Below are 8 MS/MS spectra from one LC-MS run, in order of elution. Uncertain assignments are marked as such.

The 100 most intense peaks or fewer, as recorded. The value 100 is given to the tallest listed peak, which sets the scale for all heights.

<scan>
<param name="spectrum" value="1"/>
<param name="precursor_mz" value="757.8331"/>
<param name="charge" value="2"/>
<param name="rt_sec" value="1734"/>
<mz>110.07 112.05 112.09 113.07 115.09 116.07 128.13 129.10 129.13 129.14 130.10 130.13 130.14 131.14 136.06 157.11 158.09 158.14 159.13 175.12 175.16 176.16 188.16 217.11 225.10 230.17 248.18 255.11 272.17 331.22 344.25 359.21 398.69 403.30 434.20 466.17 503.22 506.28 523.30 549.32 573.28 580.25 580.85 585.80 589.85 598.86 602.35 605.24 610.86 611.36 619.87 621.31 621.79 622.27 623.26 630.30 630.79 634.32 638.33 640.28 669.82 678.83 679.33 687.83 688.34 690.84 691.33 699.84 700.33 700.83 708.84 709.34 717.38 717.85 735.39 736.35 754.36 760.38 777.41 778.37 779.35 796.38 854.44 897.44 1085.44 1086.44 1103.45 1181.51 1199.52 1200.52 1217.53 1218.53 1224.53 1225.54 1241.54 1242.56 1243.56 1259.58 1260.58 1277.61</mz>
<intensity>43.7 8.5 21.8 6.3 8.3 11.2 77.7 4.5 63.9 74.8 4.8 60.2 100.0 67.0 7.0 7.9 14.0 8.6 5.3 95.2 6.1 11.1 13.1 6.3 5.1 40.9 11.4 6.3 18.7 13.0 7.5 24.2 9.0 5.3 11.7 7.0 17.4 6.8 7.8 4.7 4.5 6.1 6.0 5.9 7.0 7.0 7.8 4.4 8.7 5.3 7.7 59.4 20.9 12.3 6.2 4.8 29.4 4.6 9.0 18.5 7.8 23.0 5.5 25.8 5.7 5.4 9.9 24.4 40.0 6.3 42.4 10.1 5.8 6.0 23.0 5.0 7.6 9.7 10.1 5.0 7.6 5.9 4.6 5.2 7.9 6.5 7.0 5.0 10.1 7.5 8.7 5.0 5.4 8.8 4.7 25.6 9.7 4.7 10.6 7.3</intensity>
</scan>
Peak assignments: y1 = 175.12, y4 = 434.20, b1 = 359.21, b2 = 506.28, b3 = 621.31, b4 = 777.41, y1-H2O = 157.11, y1-NH3 = 158.09, y5-H3PO4 = 503.22, y6-H3PO4 = 640.28, y7-H3PO4 = 796.38, y7-H3PO4²⁺ = 398.69, b4-NH3 = 760.38, b5-NH3 = 897.44, b9-H3PO4 = 1242.56, b9-H3PO4²⁺ = 621.79, a1 = 331.22, prec-H3PO4²⁺ = 708.84, imm. H = 110.07, imm. R-NH3 = 112.09, tag ion = 230.17, reporter = 128.13, reporter = 129.13, reporter = 129.14, reporter = 130.13, reporter = 130.14, reporter = 131.14, prec-H3PO4²⁺ M+1 = 709.34, b9-H3PO4 M+1 = 1243.56
Peptide candidates:
1) [+229.1629]-EFDRHS[+79.9663]GSDR	98%
Mods: a TMT 6/10/11-plex tag on the N-terminus and phosphorylation on S6

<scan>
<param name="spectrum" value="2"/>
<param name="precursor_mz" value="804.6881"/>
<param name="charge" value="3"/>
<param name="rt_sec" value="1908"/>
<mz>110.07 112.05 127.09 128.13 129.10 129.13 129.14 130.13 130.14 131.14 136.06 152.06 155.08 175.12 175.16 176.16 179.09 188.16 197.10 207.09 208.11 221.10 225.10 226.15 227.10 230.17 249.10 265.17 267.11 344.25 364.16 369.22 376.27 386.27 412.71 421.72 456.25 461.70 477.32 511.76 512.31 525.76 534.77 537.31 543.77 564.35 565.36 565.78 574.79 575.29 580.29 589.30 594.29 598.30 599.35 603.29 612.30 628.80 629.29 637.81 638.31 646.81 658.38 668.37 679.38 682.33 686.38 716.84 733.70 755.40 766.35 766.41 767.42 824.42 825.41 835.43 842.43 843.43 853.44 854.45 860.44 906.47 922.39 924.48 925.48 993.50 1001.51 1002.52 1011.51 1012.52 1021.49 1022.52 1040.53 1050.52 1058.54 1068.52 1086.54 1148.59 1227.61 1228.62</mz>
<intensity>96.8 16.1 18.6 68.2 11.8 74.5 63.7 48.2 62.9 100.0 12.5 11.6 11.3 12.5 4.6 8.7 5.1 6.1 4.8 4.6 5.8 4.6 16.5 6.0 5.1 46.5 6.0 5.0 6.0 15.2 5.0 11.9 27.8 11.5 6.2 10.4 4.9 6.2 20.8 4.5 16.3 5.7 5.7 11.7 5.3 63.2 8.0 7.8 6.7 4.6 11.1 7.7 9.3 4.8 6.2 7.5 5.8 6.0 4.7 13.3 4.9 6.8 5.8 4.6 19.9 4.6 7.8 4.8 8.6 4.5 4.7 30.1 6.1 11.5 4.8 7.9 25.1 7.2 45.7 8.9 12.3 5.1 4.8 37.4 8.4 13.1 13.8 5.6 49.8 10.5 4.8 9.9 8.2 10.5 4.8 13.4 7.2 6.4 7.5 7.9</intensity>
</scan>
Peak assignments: y1 = 376.27, y2 = 477.32, y3 = 564.35, y4 = 679.38, y5 = 766.41, b1 = 386.27, y6-H3PO4 = 835.43, y7-H3PO4 = 906.47, y8-H3PO4 = 993.50, y9-H3PO4²⁺ = 565.78, b3-H2O = 512.31, b4-H2O = 599.35, b5-H2O = 686.38, b7-H3PO4 = 860.44, b9-H3PO4 = 1086.54, b9-H3PO4²⁺ = 543.77, b10-H3PO4²⁺ = 612.30, int PEH = 364.16, imm. H = 110.07, tag ion = 230.17, reporter = 128.13, reporter = 129.13, reporter = 129.14, reporter = 130.13, reporter = 130.14, reporter = 131.14, y3 M+1 = 565.36, y5 M+1 = 767.42
Peptide candidates:
1) [+229.1629]-RGSSSSS[+79.9663]PEHSAS[+79.9663]SDSTK[+229.1629]	25%
2) [+229.1629]-RGSSSSS[+79.9663]PEHS[+79.9663]ASSDSTK[+229.1629]	25%
3) [+229.1629]-RGSSSS[+79.9663]SPEHSAS[+79.9663]SDSTK[+229.1629]	15%
4) [+229.1629]-RGSSSS[+79.9663]SPEHS[+79.9663]ASSDSTK[+229.1629]	15%
The fragments leave the site open.

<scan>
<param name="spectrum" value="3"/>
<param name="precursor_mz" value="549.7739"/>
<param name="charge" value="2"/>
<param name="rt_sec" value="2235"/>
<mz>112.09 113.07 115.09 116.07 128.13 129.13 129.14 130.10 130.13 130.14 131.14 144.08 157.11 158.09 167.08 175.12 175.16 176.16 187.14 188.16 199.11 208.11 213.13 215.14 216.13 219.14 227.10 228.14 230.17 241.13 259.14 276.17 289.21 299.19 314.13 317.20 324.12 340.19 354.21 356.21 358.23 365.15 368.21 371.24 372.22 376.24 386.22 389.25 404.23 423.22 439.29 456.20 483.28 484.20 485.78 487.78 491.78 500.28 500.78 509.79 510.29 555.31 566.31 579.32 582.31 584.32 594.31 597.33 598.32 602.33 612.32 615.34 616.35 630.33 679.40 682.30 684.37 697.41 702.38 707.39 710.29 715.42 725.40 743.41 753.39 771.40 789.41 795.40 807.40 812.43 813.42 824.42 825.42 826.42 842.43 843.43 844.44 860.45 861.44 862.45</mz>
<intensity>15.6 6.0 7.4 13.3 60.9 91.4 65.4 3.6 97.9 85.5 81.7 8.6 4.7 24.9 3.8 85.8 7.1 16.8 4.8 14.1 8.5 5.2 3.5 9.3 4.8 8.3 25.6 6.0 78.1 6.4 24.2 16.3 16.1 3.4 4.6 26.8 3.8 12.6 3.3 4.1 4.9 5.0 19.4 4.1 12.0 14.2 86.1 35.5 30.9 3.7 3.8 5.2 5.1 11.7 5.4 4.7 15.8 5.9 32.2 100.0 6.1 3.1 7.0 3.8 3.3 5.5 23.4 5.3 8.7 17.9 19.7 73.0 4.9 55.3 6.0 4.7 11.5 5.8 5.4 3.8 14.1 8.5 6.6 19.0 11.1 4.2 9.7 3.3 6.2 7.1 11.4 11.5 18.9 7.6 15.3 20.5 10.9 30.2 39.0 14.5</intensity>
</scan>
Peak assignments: y1 = 175.12, y2 = 276.17, y3 = 389.25, y5 = 615.34, b1 = 317.20, b2 = 484.20, b4 = 710.29, y1-H2O = 157.11, y1-NH3 = 158.09, y2-NH3 = 259.14, y3-H2O = 371.24, y3-NH3 = 372.22, y4-H2O = 500.28, y5-H2O = 597.33, y5-NH3 = 598.32, y6-H3PO4 = 684.37, b2-H3PO4 = 386.22, b3-H3PO4 = 483.28, b4-H3PO4 = 612.32, b5-H3PO4 = 725.40, a1 = 289.21, a2 = 456.20, a4 = 682.30, prec-H3PO4²⁺ = 500.78, int PEL = 340.19, imm. R-NH3 = 112.09, tag ion = 230.17, reporter = 128.13, reporter = 129.13, reporter = 129.14, reporter = 130.13, reporter = 130.14, reporter = 131.14, y5 M+1 = 616.35
Peptide candidates:
1) [+229.1629]-SS[+79.9663]PELTR	98%
Mods: a TMT 6/10/11-plex tag on the N-terminus and phosphorylation on S2

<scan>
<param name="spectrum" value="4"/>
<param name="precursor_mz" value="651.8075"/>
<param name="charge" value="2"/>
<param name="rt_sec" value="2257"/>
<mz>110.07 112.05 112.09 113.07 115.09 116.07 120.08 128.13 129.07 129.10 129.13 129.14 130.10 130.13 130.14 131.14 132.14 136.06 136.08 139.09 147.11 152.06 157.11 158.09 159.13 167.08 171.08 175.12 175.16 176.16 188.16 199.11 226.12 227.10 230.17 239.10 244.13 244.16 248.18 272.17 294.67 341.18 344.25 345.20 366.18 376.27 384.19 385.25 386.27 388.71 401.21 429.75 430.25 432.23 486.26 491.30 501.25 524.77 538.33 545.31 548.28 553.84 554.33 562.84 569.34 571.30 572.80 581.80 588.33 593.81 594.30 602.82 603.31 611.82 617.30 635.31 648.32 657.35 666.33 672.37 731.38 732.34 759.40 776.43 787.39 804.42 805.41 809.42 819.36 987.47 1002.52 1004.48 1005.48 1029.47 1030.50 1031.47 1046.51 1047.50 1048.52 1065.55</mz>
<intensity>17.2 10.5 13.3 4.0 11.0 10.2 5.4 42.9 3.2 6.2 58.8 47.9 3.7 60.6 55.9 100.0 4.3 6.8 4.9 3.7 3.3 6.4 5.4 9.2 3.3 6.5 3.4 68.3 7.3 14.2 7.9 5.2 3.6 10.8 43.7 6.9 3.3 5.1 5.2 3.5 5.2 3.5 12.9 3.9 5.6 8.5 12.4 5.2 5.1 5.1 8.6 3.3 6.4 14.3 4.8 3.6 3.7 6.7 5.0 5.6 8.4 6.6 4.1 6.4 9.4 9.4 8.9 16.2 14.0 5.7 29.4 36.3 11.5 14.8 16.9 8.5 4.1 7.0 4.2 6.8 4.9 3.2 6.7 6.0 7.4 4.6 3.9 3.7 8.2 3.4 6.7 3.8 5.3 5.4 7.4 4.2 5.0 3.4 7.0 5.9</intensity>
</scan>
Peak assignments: y1 = 175.12, y3 = 401.21, y4 = 548.28, b1 = 386.27, b3 = 588.33, y1-H2O = 157.11, y1-NH3 = 158.09, y3-NH3 = 384.19, y5-H3PO4 = 617.30, y6-H3PO4 = 732.34, y7-H3PO4 = 819.36, b3-NH3 = 571.30, b4-H3PO4 = 657.35, b5-H3PO4 = 804.42, prec-H3PO4²⁺ = 602.82, imm. R-NH3 = 112.09, imm. F = 120.08, tag ion = 230.17, reporter = 128.13, reporter = 129.13, reporter = 129.14, reporter = 130.13, reporter = 130.14, reporter = 131.14, reporter M+1 = 132.14
Peptide candidates:
1) [+229.1629]-RSDS[+79.9663]FPER	99%
Mods: a TMT 6/10/11-plex tag on the N-terminus and phosphorylation on S4

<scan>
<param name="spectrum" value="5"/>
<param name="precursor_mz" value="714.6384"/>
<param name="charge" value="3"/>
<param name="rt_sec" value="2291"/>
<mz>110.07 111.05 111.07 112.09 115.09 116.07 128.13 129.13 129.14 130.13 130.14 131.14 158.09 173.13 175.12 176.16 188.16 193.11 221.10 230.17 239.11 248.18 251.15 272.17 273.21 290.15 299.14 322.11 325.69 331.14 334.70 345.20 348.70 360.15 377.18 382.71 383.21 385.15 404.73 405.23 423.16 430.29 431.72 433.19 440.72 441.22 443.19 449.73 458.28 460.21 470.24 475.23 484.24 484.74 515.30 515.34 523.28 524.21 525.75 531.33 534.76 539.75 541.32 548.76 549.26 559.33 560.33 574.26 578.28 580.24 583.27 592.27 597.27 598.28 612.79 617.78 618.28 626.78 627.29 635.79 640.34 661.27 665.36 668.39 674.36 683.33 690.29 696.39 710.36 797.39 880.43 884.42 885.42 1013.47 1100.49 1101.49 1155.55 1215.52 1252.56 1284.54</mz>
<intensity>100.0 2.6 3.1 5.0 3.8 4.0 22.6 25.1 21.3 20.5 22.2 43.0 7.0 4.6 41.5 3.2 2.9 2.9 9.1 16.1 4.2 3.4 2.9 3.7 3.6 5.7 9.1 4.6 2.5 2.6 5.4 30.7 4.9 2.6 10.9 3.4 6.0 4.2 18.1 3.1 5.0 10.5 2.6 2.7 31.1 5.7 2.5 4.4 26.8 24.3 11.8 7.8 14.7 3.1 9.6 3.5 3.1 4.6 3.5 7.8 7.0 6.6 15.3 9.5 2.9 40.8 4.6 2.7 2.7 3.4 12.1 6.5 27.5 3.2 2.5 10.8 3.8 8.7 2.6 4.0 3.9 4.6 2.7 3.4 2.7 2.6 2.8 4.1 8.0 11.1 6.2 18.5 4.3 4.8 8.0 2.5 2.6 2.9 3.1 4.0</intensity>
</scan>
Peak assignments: y1 = 175.12, y2 = 290.15, y3 = 377.18, y4 = 524.21, y5 = 661.27, y5²⁺ = 331.14, b1 = 345.20, b2 = 458.28, b3 = 559.33, b4 = 696.39, b4²⁺ = 348.70, y1-NH3 = 158.09, y3-NH3 = 360.15, y4-CH4SO = 460.21, y5-CH4SO = 597.27, y5-CH4SO²⁺ = 299.14, y6-CH4SO = 710.36, y7-CH4SO = 797.39, y8-CH4SO = 884.42, y9-CH4SO = 1013.47, y10-CH4SO = 1100.49, y11-CH4SO = 1215.52, b3-H2O = 541.32, b5-H3PO4²⁺ = 383.21, b6-H3PO4 = 880.43, b6-H3PO4²⁺ = 440.72, b7-H3PO4²⁺ = 484.24, b8-H3PO4²⁺ = 548.76, b9-H3PO4²⁺ = 592.27, b10-H3PO4²⁺ = 635.79, a2 = 430.29, a3 = 531.33, a4 = 668.39, int TH-H2O = 221.10, int TH = 239.11, int LH = 251.15, imm. H = 110.07, imm. R-NH3 = 112.09, tag ion = 230.17, reporter = 128.13, reporter = 129.13, reporter = 129.14, reporter = 130.13, reporter = 130.14, reporter = 131.14, imm. H M+1 = 111.07, b6-H3PO4²⁺ M+1 = 441.22, b7-H3PO4²⁺ M+1 = 484.74, b8-H3PO4²⁺ M+1 = 549.26, b3 M+1 = 560.33, y5-CH4SO M+1 = 598.28, y8-CH4SO M+1 = 885.42, y10-CH4SO M+1 = 1101.49
Peptide candidates:
1) [+229.1629]-DLTHS[+79.9663]DSESSLHM[+15.9949]SDR	95%
Mods: a TMT 6/10/11-plex tag on the N-terminus, phosphorylation on S5 and oxidation on M13

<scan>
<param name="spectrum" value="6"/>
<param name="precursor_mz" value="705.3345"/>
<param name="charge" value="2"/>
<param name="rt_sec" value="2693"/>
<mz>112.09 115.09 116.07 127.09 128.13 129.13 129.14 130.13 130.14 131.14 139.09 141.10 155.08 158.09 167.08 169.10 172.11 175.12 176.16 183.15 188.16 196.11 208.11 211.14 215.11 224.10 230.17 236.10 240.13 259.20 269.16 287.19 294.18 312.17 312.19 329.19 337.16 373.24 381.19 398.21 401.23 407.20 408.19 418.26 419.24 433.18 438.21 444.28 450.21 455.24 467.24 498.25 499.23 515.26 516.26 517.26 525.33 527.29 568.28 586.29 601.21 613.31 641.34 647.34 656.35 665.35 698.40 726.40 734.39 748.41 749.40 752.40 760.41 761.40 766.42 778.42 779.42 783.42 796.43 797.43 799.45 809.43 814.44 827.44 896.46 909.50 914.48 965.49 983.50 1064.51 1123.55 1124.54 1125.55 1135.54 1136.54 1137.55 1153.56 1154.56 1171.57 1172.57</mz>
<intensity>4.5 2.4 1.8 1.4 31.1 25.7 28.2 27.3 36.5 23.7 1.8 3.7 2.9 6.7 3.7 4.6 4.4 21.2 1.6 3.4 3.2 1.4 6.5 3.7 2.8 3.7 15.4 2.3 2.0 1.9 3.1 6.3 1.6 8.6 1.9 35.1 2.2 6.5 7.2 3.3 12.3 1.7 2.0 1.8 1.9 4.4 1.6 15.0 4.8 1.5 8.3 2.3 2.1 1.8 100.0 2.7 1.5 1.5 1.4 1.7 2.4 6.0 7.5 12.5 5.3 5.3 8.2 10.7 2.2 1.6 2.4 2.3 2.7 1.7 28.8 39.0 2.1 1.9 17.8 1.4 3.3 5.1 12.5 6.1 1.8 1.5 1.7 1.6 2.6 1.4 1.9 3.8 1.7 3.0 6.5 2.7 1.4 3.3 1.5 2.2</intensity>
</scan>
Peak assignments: y1 = 175.12, y3 = 329.19, b1 = 287.19, b2 = 401.23, b3 = 516.26, b4 = 613.31, b5 = 726.40, b6 = 827.44, b7 = 914.48, y1-NH3 = 158.09, y2-NH3 = 215.11, y3-NH3 = 312.17, y4-H3PO4 = 398.21, y6-H3PO4 = 586.29, y8-H3PO4 = 796.43, b3-H2O = 498.25, b3-NH3 = 499.23, b6-H2O = 809.43, b7-H2O = 896.46, b8-H3PO4 = 983.50, a1 = 259.20, a2 = 373.24, a5 = 698.40, a6 = 799.45, prec-H3PO4²⁺ = 656.35, int PG-CO = 127.09, int PG = 155.08, int PL-CO = 183.15, int PL = 211.14, int PLT-H2O = 294.18, int PLT = 312.19, imm. R-NH3 = 112.09, tag ion = 230.17, reporter = 128.13, reporter = 129.13, reporter = 129.14, reporter = 130.13, reporter = 130.14, reporter = 131.14, b3 M+1 = 517.26, y8-H3PO4 M+1 = 797.43
Peptide candidates:
1) [+229.1629]-GNDPLTSS[+79.9663]PGR	99%
Mods: a TMT 6/10/11-plex tag on the N-terminus and phosphorylation on S8

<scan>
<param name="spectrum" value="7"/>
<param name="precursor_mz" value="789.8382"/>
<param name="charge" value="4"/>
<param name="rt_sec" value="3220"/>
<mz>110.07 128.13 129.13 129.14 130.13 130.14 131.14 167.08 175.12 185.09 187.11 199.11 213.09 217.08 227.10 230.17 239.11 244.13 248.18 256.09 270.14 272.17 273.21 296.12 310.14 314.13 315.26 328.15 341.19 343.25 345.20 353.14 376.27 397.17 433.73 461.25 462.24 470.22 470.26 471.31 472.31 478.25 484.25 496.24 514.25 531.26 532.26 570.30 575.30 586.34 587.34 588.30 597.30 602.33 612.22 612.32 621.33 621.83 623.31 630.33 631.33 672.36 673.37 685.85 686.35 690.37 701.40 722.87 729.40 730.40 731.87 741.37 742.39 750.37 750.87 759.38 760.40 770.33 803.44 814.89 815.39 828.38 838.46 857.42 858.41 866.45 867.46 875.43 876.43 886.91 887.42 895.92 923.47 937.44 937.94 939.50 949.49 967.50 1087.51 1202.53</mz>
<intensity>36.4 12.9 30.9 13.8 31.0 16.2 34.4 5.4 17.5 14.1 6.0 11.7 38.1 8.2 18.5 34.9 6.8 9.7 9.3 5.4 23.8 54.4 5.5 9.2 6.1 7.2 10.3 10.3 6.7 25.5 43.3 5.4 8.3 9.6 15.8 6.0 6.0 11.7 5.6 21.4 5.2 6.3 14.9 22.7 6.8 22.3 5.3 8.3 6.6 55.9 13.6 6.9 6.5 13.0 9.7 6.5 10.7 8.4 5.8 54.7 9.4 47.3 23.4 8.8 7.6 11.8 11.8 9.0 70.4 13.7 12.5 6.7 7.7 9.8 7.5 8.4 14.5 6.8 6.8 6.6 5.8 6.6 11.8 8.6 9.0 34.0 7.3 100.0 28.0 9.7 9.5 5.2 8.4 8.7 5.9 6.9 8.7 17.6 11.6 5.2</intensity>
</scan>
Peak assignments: y1 = 175.12, y2 = 272.17, y6 = 770.33, b1 = 343.25, b2 = 471.31, b3 = 586.34, b4 = 673.37, b5 = 760.40, b6 = 875.43, b8 = 1087.51, y3-H3PO4 = 341.19, y4-H3PO4 = 478.25, y5-H3PO4 = 575.30, y6-H3PO4 = 672.36, y12-H3PO4²⁺ = 630.33, y17-H3PO4²⁺ = 895.92, b5-H2O = 742.39, b6-H2O = 857.42, b6-NH3 = 858.41, a1 = 315.26, int SP-H2O = 167.08, int SP = 185.09, int DP = 213.09, int SE = 217.08, imm. H = 110.07, tag ion = 230.17, reporter = 128.13, reporter = 129.13, reporter = 129.14, reporter = 130.13, reporter = 130.14, reporter = 131.14, b2 M+1 = 472.31, b3 M+1 = 587.34, b6 M+1 = 876.43
Peptide candidates:
1) [+229.1629]-LQDSSDPDT[+79.9663]GSEEEGSSRLSPPHS[+79.9663]PR	70%
2) [+229.1629]-LQDSSDPDTGS[+79.9663]EEEGSSRLSPPHS[+79.9663]PR	15%
3) [+229.1629]-LQDSSDPDTGSEEEGSSRLS[+79.9663]PPHS[+79.9663]PR	10%
The fragments leave the site open.

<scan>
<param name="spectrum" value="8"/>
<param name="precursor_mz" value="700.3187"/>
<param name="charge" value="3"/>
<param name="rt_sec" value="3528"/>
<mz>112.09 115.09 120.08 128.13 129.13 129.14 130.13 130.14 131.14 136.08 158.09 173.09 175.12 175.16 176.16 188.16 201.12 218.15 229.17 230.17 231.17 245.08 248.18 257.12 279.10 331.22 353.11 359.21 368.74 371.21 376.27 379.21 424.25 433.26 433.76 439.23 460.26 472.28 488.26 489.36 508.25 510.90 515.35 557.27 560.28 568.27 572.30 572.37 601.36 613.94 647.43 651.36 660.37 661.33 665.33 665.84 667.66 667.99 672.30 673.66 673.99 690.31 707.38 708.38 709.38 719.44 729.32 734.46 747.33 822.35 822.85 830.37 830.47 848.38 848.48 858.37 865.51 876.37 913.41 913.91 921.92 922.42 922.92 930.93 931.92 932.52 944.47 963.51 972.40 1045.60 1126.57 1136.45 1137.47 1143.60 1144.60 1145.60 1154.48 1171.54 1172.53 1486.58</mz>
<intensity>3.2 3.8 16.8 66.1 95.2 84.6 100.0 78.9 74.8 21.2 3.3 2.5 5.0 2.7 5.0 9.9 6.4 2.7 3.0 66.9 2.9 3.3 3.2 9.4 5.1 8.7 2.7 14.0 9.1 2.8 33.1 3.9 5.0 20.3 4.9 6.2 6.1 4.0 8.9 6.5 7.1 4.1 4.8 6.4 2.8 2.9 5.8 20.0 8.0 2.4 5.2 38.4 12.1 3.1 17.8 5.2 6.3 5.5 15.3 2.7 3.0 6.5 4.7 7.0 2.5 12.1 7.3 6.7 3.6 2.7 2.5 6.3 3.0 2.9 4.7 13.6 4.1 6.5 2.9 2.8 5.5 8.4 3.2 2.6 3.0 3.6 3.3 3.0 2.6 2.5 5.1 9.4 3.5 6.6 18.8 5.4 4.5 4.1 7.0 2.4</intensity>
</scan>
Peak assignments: y1 = 376.27, y4²⁺ = 368.74, y5 = 865.51, y5²⁺ = 433.26, y7 = 1143.60, y7²⁺ = 572.30, y9²⁺ = 665.33, b1 = 359.21, b2 = 488.26, y2-NH3 = 515.35, y3-NH3 = 572.37, y4-NH3 = 719.44, y5-NH3 = 848.48, y5-H2O²⁺ = 424.25, y6-NH3 = 963.51, y7-NH3 = 1126.57, b3-H3PO4 = 557.27, b4-H3PO4 = 672.30, b5-H3PO4 = 729.32, b6-H3PO4 = 858.37, b8-H3PO4 = 1136.45, a1 = 331.22, a2 = 460.26, prec-H3PO4³⁺ = 667.66, int DE = 245.08, int YD = 279.10, imm. R-NH3 = 112.09, imm. F = 120.08, imm. Y = 136.08, tag ion = 230.17, reporter = 128.13, reporter = 129.13, reporter = 129.14, reporter = 130.13, reporter = 130.14, reporter = 131.14, tag ion M+1 = 231.17, y5²⁺ M+1 = 433.76, y9²⁺ M+1 = 665.84, prec-H3PO4³⁺ M+1 = 667.99
Peptide candidates:
1) [+229.1629]-EES[+79.9663]DGEYDEFGRK[+229.1629]	98%
Mods: a TMT 6/10/11-plex tag on the N-terminus, phosphorylation on S3 and a TMT 6/10/11-plex tag on K13

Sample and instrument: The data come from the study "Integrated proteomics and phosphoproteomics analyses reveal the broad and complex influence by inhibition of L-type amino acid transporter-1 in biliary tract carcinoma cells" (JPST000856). The sample under study is from Homo sapiens. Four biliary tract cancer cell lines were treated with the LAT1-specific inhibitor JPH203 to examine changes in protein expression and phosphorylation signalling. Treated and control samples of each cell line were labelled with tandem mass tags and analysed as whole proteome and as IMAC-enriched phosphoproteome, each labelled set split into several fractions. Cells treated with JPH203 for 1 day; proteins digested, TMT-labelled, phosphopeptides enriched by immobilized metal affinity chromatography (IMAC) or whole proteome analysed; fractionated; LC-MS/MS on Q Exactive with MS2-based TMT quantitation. Conditions of this sample: strain: KKU-100; material: biliary tract cancer cells; extract: IMAC phosphopeptide enrichment. Protease: trypsin. For these measurements the instrument was Q Exactive.